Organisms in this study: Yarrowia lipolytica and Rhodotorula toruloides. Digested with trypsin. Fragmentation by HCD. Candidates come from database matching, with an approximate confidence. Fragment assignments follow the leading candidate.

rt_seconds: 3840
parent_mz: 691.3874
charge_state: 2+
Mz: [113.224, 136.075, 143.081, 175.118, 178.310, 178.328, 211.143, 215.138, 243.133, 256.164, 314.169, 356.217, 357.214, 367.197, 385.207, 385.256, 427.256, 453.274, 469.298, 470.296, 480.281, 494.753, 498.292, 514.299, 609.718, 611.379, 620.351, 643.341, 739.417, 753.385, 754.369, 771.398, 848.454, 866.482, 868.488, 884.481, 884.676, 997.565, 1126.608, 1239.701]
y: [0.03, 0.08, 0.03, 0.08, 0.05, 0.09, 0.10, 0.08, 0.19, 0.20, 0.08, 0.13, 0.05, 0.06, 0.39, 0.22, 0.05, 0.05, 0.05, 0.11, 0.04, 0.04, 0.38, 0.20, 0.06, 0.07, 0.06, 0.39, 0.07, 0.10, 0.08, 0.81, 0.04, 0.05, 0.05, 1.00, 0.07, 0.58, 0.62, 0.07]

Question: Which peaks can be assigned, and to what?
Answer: 175.118: y1 +R; 385.256: y3 +PI; 514.299: y4 +E; 643.341: y5 +E; 771.398: y6 +Q; 884.481: y7 +I; 997.565: y8 +L; 1126.608: y9 +E; 1239.701: y10 +I; 620.351: y10^2; 143.081: b2 +AA; 256.164: b3 +I; 385.207: b4 +E; 498.292: b5 +L; 611.379: b6 +I; 868.488: b8 +QE; 753.385: y6-18; 754.369: y6-17; 866.482: y7-18; 367.197: b4-18; 480.281: b5-18; 357.214: a4; 470.296: a5; 211.143: internal PI; 215.138: internal IE-28; 243.133: internal IE; 314.169: internal AIE; 356.217: internal IEL; 427.256: internal AIEL; 469.298: internal IELI

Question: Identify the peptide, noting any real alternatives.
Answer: AAIELIQEEPIR
Reliability: near certain, 99%

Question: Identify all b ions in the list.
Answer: b2, b3, b4, b5, b6 and b8.

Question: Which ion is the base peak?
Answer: m/z 884.481: y7, the last 7 residues (IQEEPIR), charge 1+.

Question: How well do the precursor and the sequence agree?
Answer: That is an error of -0.7 ppm, since the calculated m/z is 691.3879.

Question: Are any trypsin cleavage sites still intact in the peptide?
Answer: None were missed.